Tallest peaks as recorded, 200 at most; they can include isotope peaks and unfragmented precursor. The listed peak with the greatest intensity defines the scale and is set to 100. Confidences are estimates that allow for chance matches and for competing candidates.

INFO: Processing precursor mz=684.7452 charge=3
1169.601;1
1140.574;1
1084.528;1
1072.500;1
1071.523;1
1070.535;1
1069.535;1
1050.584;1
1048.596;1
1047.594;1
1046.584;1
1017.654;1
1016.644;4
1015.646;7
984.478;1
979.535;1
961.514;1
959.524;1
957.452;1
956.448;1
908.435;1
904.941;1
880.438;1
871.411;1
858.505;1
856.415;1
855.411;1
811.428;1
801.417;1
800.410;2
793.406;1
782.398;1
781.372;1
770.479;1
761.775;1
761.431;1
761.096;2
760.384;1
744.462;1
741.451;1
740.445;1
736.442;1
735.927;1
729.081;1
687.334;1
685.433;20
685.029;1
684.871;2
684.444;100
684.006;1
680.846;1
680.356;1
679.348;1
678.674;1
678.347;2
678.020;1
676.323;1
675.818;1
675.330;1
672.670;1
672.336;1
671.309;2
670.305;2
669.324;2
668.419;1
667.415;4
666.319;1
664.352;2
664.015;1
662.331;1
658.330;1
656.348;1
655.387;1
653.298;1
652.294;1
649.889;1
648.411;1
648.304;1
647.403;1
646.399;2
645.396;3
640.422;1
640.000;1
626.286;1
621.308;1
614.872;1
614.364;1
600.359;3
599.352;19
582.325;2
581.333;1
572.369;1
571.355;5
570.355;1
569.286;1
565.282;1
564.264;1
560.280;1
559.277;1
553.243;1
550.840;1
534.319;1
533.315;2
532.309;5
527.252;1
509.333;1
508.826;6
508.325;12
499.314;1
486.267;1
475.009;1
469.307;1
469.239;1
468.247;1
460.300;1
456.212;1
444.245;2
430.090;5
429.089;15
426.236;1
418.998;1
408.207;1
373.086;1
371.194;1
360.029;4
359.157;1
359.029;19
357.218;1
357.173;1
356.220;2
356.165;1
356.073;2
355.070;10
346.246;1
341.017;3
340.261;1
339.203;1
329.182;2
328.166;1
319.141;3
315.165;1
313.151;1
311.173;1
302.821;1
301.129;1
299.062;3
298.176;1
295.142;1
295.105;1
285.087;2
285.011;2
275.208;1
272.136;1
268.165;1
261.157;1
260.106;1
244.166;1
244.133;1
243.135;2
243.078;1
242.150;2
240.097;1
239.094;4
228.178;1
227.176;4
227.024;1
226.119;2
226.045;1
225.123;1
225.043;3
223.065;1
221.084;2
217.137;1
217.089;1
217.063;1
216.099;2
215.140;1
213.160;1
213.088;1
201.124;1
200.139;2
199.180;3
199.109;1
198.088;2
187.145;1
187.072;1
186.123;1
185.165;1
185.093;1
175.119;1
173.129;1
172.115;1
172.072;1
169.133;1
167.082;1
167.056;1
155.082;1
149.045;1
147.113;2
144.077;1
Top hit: ILLEIATAPDPPPRPKPVK - very likely, 90%
Modifications: none; Formula: C96H162N24O25; Precursor error: -0.3 ppm; Matched intensity: 10%; Bond coverage: 8 of 18; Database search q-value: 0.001; Neutral mass: 2051.214 Da
Fragment assignments:
147.113: y1
199.180: a2
227.176: b2
228.178: b2 13C
340.261: b3
469.307: b4
508.325: y9(2+)
508.826: y9(2+) 13C
614.364: y11(2+)
649.889: y12(2+)
735.927: y14(2+)
1015.646: y9
1016.644: y9 13C
1017.654: y9 13C2

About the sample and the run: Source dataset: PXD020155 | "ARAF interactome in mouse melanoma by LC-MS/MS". The sample was taken from Mus musculus. Conditions of this sample: strain: NRAS-mutated mouse melanoma cells; material: cultured melanoma cells; medium: HAM F-12 with 10% fetal bovine serum; extract: anti-ARAF immunoprecipitation, on-bead tryptic digest. Digestion: trypsin. The fragmentation method was HCD, and the measurements were made on Q Exactive HF-X.